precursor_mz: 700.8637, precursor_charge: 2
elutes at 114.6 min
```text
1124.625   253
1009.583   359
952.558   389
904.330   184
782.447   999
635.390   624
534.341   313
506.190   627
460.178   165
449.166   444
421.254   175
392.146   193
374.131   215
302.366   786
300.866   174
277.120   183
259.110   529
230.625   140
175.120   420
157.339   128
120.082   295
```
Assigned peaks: y1 +R at 175.120 | y3 +FV at 421.254 | y4 +L at 534.341 | y5 +T at 635.390 | y6 +F at 782.447 | y8 +GL at 952.558 | y9 +G at 1009.583 | y10 +D at 1124.625 | b2 +[+27.9949]-FT at 277.120 | b3 +D at 392.146 | b4 +G at 449.166 | b5 +G at 506.190 | b2-H2O at 259.110 | b3-H2O at 374.131 | imm. F at 120.082
Sequence: [+27.9949]-FTDGGLFTLFVR
Match probability: 90%
Formula: C67H97N15O18
Intensity explained: 79%
Bond coverage: 9 of 11
Protein: Cytochrome b-c1 complex subunit 2, mitochondrial (QCR2, P07257)
Residues: 279-290
Organism: Saccharomyces cerevisiae
Precursor neutral mass: 1399.713 Da
Stretches of unproven order: F1-T2, F10-V11

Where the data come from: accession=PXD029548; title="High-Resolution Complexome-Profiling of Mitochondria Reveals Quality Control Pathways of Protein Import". Species of origin: Saccharomyces cerevisiae. Recorded for this sample: material: isolated mitochondria; extract: digitonin-solubilised protein complexes, blue native gel slice; fraction: gel slice 113. Digestion protease: trypsin. Source instrument: Orbitrap Exploris 480.